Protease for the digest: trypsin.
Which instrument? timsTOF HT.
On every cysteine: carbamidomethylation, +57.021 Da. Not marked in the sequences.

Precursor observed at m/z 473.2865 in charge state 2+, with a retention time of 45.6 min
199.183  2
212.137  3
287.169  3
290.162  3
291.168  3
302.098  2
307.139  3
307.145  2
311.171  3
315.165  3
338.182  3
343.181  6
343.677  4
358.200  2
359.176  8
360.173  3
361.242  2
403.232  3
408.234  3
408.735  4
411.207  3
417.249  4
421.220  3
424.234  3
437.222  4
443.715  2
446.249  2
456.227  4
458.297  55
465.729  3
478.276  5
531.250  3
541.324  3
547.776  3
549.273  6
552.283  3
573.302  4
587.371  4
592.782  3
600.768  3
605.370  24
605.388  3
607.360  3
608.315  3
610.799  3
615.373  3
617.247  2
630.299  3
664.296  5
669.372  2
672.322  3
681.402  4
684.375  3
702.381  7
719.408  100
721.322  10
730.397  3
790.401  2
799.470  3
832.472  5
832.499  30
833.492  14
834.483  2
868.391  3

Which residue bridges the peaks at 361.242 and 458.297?
The two peaks differ by 97.055; this matches proline (P), residue mass 97.053.

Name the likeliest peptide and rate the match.
LLNFPITK
P(correct): 90%

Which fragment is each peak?
361.242  y3+
458.297  y4+
605.370  y5+
719.408  y6+
832.499  y7+
799.470  b7+
702.381  y6-NH3+
408.234  y7-NH3++
681.402  b6-NH3+
199.183  a2+
Likely interfering peptide: SLHTLFGDELCK (3+), giving y2+ 307.145, b3+ 338.182, y4+ 549.273, y5+ 664.296, y6+ 721.322, y7+ 868.391